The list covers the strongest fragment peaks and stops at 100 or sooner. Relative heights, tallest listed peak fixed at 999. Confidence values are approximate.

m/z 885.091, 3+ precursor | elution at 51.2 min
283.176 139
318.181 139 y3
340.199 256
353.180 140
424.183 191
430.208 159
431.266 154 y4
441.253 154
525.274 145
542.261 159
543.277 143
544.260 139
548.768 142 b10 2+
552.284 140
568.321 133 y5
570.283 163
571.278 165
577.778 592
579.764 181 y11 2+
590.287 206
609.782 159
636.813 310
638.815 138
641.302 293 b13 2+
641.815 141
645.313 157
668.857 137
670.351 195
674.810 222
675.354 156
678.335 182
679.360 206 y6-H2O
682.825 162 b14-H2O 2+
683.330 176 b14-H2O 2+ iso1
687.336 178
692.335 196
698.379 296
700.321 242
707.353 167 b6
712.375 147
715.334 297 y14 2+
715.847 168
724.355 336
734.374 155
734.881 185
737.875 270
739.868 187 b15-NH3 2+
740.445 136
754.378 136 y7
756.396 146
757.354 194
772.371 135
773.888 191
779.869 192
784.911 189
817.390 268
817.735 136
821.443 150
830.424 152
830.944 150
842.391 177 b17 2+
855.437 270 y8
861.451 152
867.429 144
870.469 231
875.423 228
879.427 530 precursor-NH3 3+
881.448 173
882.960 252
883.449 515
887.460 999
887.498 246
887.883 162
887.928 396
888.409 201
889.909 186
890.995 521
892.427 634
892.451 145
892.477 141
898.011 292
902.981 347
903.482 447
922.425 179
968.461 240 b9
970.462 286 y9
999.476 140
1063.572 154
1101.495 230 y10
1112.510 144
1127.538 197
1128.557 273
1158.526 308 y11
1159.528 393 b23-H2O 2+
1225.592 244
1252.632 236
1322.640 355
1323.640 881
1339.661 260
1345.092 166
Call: FGPK[Carbamidomethyl]GYGFGQGAGTLGMDTGEHLGNK
Match confidence: 0.50
Close rivals: [Carbamidomethyl]-FGPKGYGFGQGAGTLGMDTGEHLGNK 0.15
Same sequence; the site is what is uncertain.
Neutral mass: 2652.251 Da

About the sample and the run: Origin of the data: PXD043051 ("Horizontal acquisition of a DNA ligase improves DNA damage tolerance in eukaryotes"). Sample source (organism): Adineta vaga. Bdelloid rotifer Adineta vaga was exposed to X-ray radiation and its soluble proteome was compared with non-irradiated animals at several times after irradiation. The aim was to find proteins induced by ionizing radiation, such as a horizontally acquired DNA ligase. Conditions of this sample: material: whole animal soluble protein extract. Digestion: trypsin. Run on timsTOF Pro.